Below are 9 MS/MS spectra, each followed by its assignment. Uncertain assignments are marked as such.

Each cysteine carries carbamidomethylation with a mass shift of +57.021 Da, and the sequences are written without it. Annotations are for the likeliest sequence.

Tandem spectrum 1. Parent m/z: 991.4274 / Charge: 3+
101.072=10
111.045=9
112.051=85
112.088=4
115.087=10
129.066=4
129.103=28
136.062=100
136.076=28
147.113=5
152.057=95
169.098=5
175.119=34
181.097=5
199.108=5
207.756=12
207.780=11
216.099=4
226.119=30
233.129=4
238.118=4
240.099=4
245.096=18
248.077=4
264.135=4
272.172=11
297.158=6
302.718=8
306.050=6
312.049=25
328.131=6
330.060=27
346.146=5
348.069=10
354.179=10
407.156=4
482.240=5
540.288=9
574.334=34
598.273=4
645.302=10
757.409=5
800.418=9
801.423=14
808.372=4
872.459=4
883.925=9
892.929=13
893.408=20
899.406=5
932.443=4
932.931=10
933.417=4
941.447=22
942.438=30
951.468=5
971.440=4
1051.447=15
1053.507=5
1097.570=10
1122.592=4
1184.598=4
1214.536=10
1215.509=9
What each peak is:
ion	m/z
y1	175.119
y5	574.334
y8	899.406
y11++	598.273
b5	645.302
b6	808.372
b8	1051.447
y8-H3PO4	801.423
y9-H3PO4	872.459
y11-H3PO4	1097.570
y12-H3PO4	1184.598
a2	233.129
immonium Q	101.072
immonium R-NH3	112.088
immonium Y	136.076
Peptide call: YPQQQYQDYPM(+15.99)TESPQAGTS(+79.97)PSSKR picked at isotope +2
Match confidence: more likely than not, 80%
Could also be: YPQQQYQDYPM(+15.99)TESPQAGT(+79.97)SPSSKR picked at isotope +2 [less likely, 5%]
Too few site-determining ions to place the modification firmly.

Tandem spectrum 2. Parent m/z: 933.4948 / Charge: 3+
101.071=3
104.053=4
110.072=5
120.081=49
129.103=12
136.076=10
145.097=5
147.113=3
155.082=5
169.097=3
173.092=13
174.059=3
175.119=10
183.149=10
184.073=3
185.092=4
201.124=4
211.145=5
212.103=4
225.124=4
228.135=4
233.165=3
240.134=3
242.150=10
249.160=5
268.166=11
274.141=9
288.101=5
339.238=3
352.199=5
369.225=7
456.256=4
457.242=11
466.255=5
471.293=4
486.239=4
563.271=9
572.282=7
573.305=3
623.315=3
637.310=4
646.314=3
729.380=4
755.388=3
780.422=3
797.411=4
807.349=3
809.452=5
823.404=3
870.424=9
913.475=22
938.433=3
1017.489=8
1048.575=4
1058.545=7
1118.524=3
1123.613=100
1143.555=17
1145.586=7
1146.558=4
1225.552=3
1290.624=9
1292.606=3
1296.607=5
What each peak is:
ion	m/z
y1	175.119
y3	369.225
y4	456.256
y9	913.475
y9++	457.242
y11	1123.613
b2	173.092
b3	274.141
b11	1143.555
b11++	572.282
b12	1290.624
y3-NH3	352.199
b2-H2O	155.082
b8-H2O	780.422
b11-H2O++	563.271
a2	145.097
int(PI-CO)	183.149
int(PS)	185.092
int(TV)	201.124
int(PI)	211.145
int(PIK)	339.238
immonium F	120.081
Peptide call: TATPIKGEETDFLATVPLPSSSVSPPR picked at isotope +1
Match confidence: highly likely, 90%
Could also be: n/a
Share of listed intensity explained: 61%; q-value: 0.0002; Order not shown by the fragments: T1-A2, P4-D11, L13-V16, P17-L18, P19-V23

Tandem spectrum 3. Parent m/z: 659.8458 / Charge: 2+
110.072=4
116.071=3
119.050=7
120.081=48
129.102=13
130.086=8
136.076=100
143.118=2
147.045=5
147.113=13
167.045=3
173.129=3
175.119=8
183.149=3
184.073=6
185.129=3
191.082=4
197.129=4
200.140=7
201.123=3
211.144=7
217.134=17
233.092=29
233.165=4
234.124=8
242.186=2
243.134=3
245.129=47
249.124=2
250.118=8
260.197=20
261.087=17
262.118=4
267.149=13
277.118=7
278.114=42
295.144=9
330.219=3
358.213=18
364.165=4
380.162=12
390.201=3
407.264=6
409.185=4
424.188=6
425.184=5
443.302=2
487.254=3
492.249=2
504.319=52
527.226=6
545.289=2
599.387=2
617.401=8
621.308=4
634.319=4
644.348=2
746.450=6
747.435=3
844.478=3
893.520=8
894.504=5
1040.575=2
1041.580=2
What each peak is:
ion	m/z
y1	147.113
y2	260.197
y3	407.264
y4	504.319
y5	617.401
y6	746.450
y7	893.520
y8	1040.575
b2	278.114
b3	425.184
y1-H2O	129.102
y1-NH3	130.086
y2-H2O	242.186
b2-NH3	261.087
a2	250.118
int(LP-CO)	183.149
int(LP)	211.144
int(PF-CO)	217.134
int(NF-CO)	234.124
int(EL)	243.134
int(PF)	245.129
int(FE-CO)	249.124
int(NF)	262.118
int(FF-CO)	267.149
int(FE)	277.118
int(FF)	295.144
int(LPF)	358.213
int(FEL)	390.201
int(NFF)	409.185
int(FFE)	424.188
int(FELP)	487.254
immonium F	120.081
immonium Y	136.076
y8 isotope	1041.580
Peptide call: YNFFELPFIK picked at isotope +1
Match confidence: almost certain, 99%
Could also be: n/a
Share of listed intensity explained: 78%; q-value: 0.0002; Order not shown by the fragments: Y1-N2

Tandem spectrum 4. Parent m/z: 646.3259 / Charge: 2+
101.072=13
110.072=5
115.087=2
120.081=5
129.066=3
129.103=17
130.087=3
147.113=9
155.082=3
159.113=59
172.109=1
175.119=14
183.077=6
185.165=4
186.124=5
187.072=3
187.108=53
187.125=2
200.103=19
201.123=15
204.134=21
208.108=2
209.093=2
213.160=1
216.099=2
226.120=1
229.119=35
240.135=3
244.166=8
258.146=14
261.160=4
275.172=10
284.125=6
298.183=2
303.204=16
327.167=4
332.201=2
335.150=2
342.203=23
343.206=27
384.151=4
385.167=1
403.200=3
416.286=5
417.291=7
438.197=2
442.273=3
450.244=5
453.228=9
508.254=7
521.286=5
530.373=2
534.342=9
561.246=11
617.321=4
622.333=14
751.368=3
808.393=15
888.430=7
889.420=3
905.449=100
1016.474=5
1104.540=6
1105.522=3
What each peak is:
ion	m/z
y1	175.119
y3	450.244
y4	521.286
y5	622.333
y6	751.368
y7	808.393
y8	905.449
y8++	453.228
y10	1104.540
b2	187.108
b3	258.146
y8-NH3	888.430
y9-NH3	1016.474
y9-H2O++	508.254
b3-H2O	240.135
a2	159.113
int(PG)	155.082
int(AQ-CO)	172.109
int(GE)	187.072
int(AQ)	200.103
int(QP)	226.120
int(PGE)	284.125
immonium Q	101.072
immonium F	120.081
Peptide call: SVAQPGETAFQR picked at isotope +1
Match confidence: almost certain, 99%
Could also be: n/a
Share of listed intensity explained: 57%; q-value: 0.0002; Order not shown by the fragments: S1-V2, F10-Q11

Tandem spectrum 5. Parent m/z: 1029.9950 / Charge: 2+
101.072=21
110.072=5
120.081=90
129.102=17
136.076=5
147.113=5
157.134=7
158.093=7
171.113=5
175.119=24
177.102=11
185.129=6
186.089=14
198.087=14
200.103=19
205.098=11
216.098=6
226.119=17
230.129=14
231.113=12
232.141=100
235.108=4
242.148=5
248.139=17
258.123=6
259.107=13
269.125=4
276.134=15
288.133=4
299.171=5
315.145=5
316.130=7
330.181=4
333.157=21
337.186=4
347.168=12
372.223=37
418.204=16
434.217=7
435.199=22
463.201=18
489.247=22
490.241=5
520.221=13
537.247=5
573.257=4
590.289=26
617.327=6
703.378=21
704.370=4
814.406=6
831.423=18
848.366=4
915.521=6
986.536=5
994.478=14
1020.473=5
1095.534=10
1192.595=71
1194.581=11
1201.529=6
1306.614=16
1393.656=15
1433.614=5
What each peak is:
ion	m/z
y1	175.119
y2	232.141
y3	347.168
y4	418.204
y5	489.247
y6	590.289
y7	703.378
y8	831.423
y9	994.478
y10	1095.534
y11	1192.595
y12	1306.614
y13	1393.656
b2	276.134
b3	333.157
b5	537.247
y1-NH3	158.093
y6-NH3	573.257
y8-NH3	814.406
b2-H2O	258.123
b2-NH3	259.107
b3-H2O	315.145
b3-NH3	316.130
b4-NH3	463.201
b5-NH3	520.221
b8-H2O	848.366
a1	101.072
a2	248.139
parent-H2O++	1020.473
int(FG-CO)	177.102
int(GQ)	186.089
int(QS-H2O)	198.087
int(FG)	205.098
int(QS)	216.098
int(QL)	242.148
immonium F	120.081
immonium Y	136.076
Peptide call: QFGFGQSNPTYQLTAADGR picked at isotope +1
Match confidence: almost certain, 99%
Could also be: n/a
Share of listed intensity explained: 74%; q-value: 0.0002; Order not shown by the fragments: Q1-F2, F4-G5

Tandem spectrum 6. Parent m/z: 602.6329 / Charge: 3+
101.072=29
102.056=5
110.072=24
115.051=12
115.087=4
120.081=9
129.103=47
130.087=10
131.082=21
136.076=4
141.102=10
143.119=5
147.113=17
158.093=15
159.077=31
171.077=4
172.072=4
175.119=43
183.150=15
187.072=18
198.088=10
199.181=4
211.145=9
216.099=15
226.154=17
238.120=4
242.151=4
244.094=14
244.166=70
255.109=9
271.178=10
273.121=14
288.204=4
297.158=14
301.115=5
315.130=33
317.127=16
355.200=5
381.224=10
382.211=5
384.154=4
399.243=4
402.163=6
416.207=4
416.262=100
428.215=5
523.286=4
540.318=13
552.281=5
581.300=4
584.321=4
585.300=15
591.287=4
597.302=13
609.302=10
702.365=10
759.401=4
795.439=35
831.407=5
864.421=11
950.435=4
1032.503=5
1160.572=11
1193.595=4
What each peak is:
ion	m/z
y1	147.113
y2	244.166
y5	540.318
y8	795.439
y12	1193.595
y12++	597.302
y14++	702.365
b2	159.077
b3	216.099
b4	273.121
b5	402.163
y1-H2O	129.103
y1-NH3	130.087
y2-H2O	226.154
y3-NH3	355.200
y5-NH3	523.286
b3-H2O	198.088
b4-H2O	255.109
b5-H2O	384.154
a2	131.082
int(GGG)	172.072
int(GGE)	244.094
int(PAQ)	297.158
int(GGGE)	301.115
int(PSAPAQ)	552.281
int(PLSSSH)	609.302
immonium Q	101.072
immonium E	102.056
immonium H	110.072
Peptide call: TGGGEPLSSSHPSAPAQPK picked at isotope +1
Match confidence: almost certain, 99%
Could also be: n/a
Share of listed intensity explained: 53%; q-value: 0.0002; Order not shown by the fragments: T1-G2, P6-L7, S8-H11, P12-A14, P15-Q17

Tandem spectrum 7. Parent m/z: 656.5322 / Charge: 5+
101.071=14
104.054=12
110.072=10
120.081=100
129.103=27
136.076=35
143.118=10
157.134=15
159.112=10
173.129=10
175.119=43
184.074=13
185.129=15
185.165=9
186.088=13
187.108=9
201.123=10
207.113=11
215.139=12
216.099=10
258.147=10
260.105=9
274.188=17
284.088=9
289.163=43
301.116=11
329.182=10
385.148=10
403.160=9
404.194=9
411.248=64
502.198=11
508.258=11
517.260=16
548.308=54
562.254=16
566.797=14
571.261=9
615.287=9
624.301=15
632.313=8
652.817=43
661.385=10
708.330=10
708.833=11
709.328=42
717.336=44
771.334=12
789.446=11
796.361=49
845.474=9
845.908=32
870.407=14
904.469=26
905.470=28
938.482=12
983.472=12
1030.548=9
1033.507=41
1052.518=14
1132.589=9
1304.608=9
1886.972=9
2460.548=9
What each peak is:
ion	m/z
y1	175.119
y2	274.188
y3	411.248
y4	548.308
y5	661.385
y6	789.446
y7	904.469
y8	1033.507
y8++	517.260
y9	1132.589
y9++	566.797
y10++	624.301
y11++	652.817
y12++	717.336
y15++	845.908
b2	186.088
b3	301.116
b6	632.313
y8-H2O++	508.258
y12-H2O++	708.330
y12-NH3++	708.833
b3-NH3	284.088
b5-NH3	502.198
b6-NH3	615.287
int(AL-CO)	157.134
int(IS-CO)	173.129
int(AL)	185.129
int(IS)	201.123
int(NT)	216.099
int(ISG)	258.147
int(MQ)	260.105
int(LNT)	329.182
immonium Q	101.071
immonium M	104.054
immonium H	110.072
immonium F	120.081
y7 isotope	905.470
Peptide call: ANDFALALNTMQLAISGLEGDVEDQLHHVR picked at isotope +1
Match confidence: highly likely, 90%
Could also be: ANDFALALN(+0.98)TMQLAISGLEGDVEDQLHHVR [less likely, 5%]
Deamidation and a 13C precursor both add about 1 Da.
Share of listed intensity explained: 64%; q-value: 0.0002; Order not shown by the fragments: A1-N2, F4-L6, A7-I15, S16-L18

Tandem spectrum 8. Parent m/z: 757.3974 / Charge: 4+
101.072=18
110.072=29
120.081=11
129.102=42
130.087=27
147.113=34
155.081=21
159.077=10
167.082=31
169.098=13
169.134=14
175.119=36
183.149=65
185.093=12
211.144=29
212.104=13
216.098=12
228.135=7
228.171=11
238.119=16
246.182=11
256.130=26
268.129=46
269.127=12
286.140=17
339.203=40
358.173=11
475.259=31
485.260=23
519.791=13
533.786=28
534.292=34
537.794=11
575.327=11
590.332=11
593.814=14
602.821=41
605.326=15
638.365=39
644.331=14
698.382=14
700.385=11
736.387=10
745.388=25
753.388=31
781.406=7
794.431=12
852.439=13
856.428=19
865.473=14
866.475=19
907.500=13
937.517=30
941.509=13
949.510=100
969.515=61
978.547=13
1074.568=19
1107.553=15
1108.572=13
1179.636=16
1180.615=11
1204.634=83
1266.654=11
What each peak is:
ion	m/z
y1	175.119
y5	638.365
y6	753.388
y8	949.510
y8++	475.259
y11	1204.634
y11++	602.821
y14++	745.388
b8	856.428
b9	969.515
b9++	485.260
b10++	533.786
b11	1179.636
b11++	590.332
y11-H2O++	593.814
y12-H2O++	644.331
y14-H2O++	736.387
b7-H2O	781.406
b17-NH3++	852.439
int(PG)	155.081
int(SA)	159.077
int(PS-H2O)	167.082
int(AP)	169.098
int(LP-CO)	183.149
int(PS)	185.093
int(LP)	211.144
int(QS)	216.098
int(APS-H2O)	238.119
int(APS)	256.130
int(PST-H2O)	268.129
int(PST)	286.140
int(PIQ)	339.203
int(QSAA)	358.173
immonium Q	101.072
immonium H	110.072
immonium F	120.081
b10++ isotope	534.292
Peptide call: KLGHSEFGLPIQSAAPSTPGTPVDSTFKR picked at isotope +1
Match confidence: highly likely, 85%
Could also be: n/a
Share of listed intensity explained: 71%; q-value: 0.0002; Order not shown by the fragments: K1-G8, Q12-A15, P16-T18, P19-T21, P22-V23, S25-K28

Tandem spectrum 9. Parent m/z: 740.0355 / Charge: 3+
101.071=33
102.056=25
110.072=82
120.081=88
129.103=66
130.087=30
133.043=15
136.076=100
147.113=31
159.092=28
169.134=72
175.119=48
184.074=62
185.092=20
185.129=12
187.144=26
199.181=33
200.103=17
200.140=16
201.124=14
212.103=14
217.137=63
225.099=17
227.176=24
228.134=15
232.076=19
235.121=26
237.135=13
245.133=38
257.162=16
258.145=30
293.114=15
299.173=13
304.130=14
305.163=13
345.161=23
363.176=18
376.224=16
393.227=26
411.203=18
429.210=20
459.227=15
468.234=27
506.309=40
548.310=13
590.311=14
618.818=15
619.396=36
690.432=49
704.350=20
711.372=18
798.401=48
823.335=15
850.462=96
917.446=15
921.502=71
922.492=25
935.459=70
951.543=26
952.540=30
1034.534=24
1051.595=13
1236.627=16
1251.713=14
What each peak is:
ion	m/z
y1	175.119
y3	393.227
y4	506.309
y5	619.396
y6	690.432
y7	850.462
y8	921.502
y2-NH3	305.163
b7-H2O	823.335
a1	102.056
int(NLA)	299.173
int(LAC)	345.161
int(PHQ)	363.176
int(PHQVQ)	590.311
int(PHQVQN)	704.350
immonium Q	101.071
immonium H	110.072
immonium F	120.081
immonium C(cam)	133.043
immonium Y	136.076
Peptide call: EGYEPHQVQNLACALLAFR picked at isotope +2
Match confidence: more likely than not, 75%
Could also be: EGYEPHQVQN(+0.98)LACALLAFR picked at isotope +1 [less likely, 10%]
Deamidation and a 13C precursor both add about 1 Da.

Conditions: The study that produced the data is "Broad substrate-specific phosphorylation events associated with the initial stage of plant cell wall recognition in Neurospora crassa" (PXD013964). Species of origin: Neurospora crassa. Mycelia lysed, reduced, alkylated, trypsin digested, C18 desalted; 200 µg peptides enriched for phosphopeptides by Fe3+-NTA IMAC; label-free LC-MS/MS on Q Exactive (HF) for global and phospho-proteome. The digesting enzyme was trypsin.